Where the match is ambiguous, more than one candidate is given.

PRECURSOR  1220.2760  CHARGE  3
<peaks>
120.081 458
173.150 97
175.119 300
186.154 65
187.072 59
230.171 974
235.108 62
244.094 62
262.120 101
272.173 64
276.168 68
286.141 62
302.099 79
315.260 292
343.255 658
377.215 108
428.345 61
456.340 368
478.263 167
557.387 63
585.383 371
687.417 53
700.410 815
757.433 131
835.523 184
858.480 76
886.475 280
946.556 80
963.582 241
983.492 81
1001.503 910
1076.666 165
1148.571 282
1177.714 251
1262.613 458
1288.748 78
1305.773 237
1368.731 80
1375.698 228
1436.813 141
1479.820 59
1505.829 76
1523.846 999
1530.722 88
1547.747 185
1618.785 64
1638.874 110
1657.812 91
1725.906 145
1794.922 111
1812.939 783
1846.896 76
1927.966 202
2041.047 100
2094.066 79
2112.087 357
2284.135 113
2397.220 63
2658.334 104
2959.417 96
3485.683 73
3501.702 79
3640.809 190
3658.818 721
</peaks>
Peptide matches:
* (+229.16)-LLEDGEDFNLGDALDSSN(+0.98)SMQTIQK(+229.16)TTTR	very strong
PTMs: a TMT 6/10/11-plex tag on the N-terminus, deamidation on N18 and a TMT 6/10/11-plex tag on K25 | Theoretical neutral mass: 3657.8085 Da | Precursor mass error: -0.6 ppm | Matched intensity: 94% | Backbone bonds with an ion: 27 of 28 | Protein: Keratin, type I cytoskeletal 18 (KRT18, P05783) | Protein positions: 383-411 | Protein's organism: Homo sapiens | Measured neutral mass: 3657.806 Da | Residues the ladder does not order: G11-D12
Ion assignments:
<peaks>
120.081 458 (imm. F)
173.150 97 (n/a)
175.119 300 (y(1))
186.154 65 (n/a)
187.072 59 (int. GE)
230.171 974 (intact tag)
235.108 62 (n/a)
244.094 62 (int. GDA)
262.120 101 (int. FN)
272.173 64 (n/a)
276.168 68 (y(2))
286.141 62 (int. LGD)
302.099 79 (int. EDG)
315.260 292 (a(1))
343.255 658 (b(1))
377.215 108 (y(3))
428.345 61 (a(2))
456.340 368 (b(2))
478.263 167 (y(4))
557.387 63 (a(3))
585.383 371 (b(3))
687.417 53 (n/a)
700.410 815 (b(4))
757.433 131 (b(5))
835.523 184 (y(5))
858.480 76 (a(6))
886.475 280 (b(6))
946.556 80 (y(6)-NH3)
963.582 241 (y(6))
983.492 81 (b(7)-H2O)
1001.503 910 (b(7))
1076.666 165 (y(7))
1148.571 282 (b(8))
1177.714 251 (y(8))
1262.613 458 (b(9))
1288.748 78 (y(9)-NH3)
1305.773 237 (y(9))
1368.731 80 (n/a)
1375.698 228 (b(10))
1436.813 141 (y(10))
1479.820 59 (n/a)
1505.829 76 (y(11)-H2O)
1523.846 999 (y(11))
1530.722 88 (b(12)-NH3)
1547.747 185 (b(12))
1618.785 64 (b(13))
1638.874 110 (y(12))
1657.812 91 (n/a)
1725.906 145 (y(13))
1794.922 111 (y(14)-H2O)
1812.939 783 (y(14))
1846.896 76 (b(15))
1927.966 202 (y(15))
2041.047 100 (y(16))
2094.066 79 (y(17)-H2O)
2112.087 357 (y(17))
2284.135 113 (y(19))
2397.220 63 (y(20))
2658.334 104 (y(22))
2959.417 96 (y(25))
3485.683 73 (n/a)
3501.702 79 (n/a)
3640.809 190 (n/a)
3658.818 721 (p)
</peaks>

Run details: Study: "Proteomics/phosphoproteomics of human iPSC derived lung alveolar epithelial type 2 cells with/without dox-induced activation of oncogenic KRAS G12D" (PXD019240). The sample material stems from Homo sapiens. The digestion used trypsin. The instrument in this experiment was Q Exactive HF-X. Multiply charged fragments may be listed at their singly charged m/z, since the data were charge-deconvoluted.